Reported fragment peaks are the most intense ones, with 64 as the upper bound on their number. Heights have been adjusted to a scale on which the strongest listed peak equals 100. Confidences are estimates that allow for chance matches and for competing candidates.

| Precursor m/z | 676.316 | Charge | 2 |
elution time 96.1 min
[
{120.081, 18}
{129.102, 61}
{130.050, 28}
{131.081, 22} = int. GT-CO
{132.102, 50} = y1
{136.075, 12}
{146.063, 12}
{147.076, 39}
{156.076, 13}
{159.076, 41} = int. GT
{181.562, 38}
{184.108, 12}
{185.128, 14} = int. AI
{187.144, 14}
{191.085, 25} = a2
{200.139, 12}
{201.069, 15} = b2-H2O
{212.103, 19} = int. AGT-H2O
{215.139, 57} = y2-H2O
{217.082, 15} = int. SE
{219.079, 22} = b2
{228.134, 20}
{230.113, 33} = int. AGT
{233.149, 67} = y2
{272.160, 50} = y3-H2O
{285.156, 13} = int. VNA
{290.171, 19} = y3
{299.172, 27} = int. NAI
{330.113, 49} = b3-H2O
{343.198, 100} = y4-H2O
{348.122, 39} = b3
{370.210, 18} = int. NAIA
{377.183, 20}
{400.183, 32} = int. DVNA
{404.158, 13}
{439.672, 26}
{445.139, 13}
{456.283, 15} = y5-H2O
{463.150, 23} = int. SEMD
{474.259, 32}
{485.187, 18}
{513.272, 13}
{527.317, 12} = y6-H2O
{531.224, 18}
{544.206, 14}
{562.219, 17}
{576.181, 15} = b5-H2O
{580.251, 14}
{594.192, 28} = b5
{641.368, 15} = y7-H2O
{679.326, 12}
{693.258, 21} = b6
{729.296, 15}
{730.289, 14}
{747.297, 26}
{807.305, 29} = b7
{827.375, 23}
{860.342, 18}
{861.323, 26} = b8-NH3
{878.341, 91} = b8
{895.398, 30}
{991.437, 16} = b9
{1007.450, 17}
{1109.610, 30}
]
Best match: MSEMDVNAIAGTL [high]
Modifications: none
Monoisotopic mass: 1350.6159 Da
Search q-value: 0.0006
Measured neutral mass: 1350.617 Da
Residues whose order the peaks leave open: M1-S2, M4-D5

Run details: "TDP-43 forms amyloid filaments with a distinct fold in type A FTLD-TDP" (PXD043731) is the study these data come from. The sample was sourced from Homo sapiens. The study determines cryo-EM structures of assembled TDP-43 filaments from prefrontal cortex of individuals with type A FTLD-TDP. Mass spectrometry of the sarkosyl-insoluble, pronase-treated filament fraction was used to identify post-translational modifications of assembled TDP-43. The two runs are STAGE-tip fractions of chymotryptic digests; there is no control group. For digestion, chymotrypsin was used. Recorded with HCD fragmentation (instrument: Orbitrap Eclipse).